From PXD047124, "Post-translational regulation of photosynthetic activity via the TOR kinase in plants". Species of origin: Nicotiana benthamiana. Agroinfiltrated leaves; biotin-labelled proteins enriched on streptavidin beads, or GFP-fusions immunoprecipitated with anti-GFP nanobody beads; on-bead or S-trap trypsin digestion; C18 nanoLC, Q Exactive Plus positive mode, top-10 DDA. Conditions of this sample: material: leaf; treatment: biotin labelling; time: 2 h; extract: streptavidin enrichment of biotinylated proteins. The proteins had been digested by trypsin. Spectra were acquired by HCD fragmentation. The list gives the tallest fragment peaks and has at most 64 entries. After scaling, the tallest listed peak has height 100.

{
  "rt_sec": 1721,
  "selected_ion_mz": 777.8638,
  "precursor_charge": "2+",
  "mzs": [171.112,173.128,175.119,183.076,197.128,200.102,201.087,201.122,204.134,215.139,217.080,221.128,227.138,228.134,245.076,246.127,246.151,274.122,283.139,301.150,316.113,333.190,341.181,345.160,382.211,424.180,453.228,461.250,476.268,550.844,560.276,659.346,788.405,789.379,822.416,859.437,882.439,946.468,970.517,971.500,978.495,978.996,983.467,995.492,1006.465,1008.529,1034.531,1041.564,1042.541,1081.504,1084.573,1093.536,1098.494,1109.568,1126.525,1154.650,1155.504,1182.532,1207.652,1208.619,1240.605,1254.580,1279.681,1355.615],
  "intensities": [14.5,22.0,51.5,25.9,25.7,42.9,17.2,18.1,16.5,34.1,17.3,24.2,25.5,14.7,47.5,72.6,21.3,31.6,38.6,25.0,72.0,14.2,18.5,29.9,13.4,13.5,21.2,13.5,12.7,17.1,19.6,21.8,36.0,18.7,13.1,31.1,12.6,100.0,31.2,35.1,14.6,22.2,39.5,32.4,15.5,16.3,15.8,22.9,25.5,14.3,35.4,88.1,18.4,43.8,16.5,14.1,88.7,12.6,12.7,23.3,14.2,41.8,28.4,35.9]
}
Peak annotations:
ion	m/z
y1	175.119
b2-NH3	183.076
b2	200.102
b3-H2O	283.139
b3	301.150
b4-H2O	382.211
y3	453.228
y8	983.467
y9	1098.494
y10	1155.504
y11	1254.580
y12	1355.615
First choice: AQTVGDTSNLDFMR (prob. 99%)
Monoisotopic mass: 1553.7144 Da | Share of listed intensity explained: 24% | Bond coverage: 7 of 13 | Residues the ladder does not order: A1-Q2, T7-D11, F12-M13
Probable co-eluting peptide: DEAFFSANAAAQASR, 2+, precursor 778.36. Ions: b2 245.076, b3 316.113, y3 333.190, y4 461.250, y8 788.405, y9 859.437, y10 946.468, y11 1093.536, y12 1240.605